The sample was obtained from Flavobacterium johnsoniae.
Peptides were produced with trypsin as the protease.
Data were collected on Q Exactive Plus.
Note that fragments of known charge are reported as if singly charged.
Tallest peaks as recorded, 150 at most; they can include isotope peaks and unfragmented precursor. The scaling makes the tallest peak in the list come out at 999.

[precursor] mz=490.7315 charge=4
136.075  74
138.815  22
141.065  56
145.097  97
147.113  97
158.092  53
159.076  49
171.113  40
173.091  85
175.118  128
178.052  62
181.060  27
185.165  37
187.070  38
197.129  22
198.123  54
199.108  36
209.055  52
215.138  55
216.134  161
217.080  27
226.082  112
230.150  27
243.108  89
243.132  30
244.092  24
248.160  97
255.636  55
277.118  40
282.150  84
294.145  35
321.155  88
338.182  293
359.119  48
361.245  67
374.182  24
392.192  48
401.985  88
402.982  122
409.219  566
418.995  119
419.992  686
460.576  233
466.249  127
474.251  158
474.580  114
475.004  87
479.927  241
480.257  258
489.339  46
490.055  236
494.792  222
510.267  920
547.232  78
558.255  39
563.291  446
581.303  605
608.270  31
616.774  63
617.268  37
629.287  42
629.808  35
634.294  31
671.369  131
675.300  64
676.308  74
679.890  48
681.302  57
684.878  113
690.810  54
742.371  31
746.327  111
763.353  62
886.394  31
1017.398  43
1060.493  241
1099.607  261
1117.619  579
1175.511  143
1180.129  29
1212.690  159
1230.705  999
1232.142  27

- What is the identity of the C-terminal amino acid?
  R, arginine.

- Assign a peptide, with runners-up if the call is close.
  SKTDDQAKADDGFATAYR
Match confidence: confident, 99%

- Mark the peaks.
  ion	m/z
Y immonium	136.08
int. AT-CO	145.10
y1-NH3	158.09
int. AD-CO	159.08
int. AT	173.09
y1	175.12
int. AD	187.07
b2-H2O	198.12
b2-NH3	199.11
b2	216.13
int. TD	217.08
int. KT	230.15
int. DQ	244.09
y4++	255.64
y5-H2O++	282.15
y2-NH3	321.16
y2	338.18
int. DDQ	359.12
y3-NH3	392.19
y3	409.22
y4	510.27
b5	547.23
y5-H2O	563.29
y5	581.30
b12++	616.77
b6	675.30
b13-H2O++	681.30
b7	746.33
b10	1060.49
b11	1175.51

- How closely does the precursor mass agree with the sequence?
  theoretical_mz=490.7315; error=-0.1 ppm.

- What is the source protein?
  Dipeptidyl-peptidase (SAMN05444388_103407, A0A1M5LBB3), residues 529 to 546; number of other genes with the same peptide: 1.

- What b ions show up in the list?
  b2, b5, b6, b7, b10, b11 and b12.